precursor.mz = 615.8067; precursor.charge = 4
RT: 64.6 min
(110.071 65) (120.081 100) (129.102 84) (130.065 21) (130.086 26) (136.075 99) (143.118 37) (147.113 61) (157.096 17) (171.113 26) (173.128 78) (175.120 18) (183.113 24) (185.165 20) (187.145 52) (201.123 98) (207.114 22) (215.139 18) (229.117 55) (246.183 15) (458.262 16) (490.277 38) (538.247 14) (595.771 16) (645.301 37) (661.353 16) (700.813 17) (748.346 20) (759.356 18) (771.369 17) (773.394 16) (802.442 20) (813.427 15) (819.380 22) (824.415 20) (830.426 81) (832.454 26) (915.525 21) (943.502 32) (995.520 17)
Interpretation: KKDEESLIPETIDDLMTPEEK
Probability: 0.60
Lower-ranked matches: n/a
Annotation: 147.113 y1 | 759.356 y13²⁺ | 129.102 b2²⁺ | 830.426 b7 | 943.502 b8 | 130.086 y1-NH3

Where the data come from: Organisms in this study: Homo sapiens and Mus musculus. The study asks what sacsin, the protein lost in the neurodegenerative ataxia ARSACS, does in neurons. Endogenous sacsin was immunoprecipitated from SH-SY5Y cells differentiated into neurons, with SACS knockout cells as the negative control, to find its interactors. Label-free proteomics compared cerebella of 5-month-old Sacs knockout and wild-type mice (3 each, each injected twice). The peptides come from proteins digested with trypsin. Ion dissociation was performed by HCD.